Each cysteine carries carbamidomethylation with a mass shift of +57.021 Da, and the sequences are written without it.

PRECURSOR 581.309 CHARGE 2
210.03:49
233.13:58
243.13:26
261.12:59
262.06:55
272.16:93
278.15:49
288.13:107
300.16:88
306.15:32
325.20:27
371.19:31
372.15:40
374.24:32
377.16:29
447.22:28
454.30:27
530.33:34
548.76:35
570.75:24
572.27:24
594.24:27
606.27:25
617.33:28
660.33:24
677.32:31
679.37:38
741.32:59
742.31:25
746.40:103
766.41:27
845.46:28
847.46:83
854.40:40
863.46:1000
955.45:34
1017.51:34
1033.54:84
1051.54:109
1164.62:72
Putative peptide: ELM(+15.99)ELGVLNK (good)
Mods: oxidation on M3
Molecular formula: C50H88N12O17S
Matched intensity: 3%
Organism: Saccharomyces cerevisiae
Observed mass: 1160.603 Da
Stretches of unproven order: E1-L2, M3-L5, G6-V7, L8-K10
Ions assigned: 530.33 y5; 374.24 y3; 243.13 b2

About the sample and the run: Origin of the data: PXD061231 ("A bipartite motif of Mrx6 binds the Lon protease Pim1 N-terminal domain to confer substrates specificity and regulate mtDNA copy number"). Origin (species): Saccharomyces cerevisiae. The sample: material: mitochondria. Enzyme used for proteolysis: trypsin. Source instrument: impact II. Processing: isotope clusters collapsed and converted to charge 1; other peaks left as measured.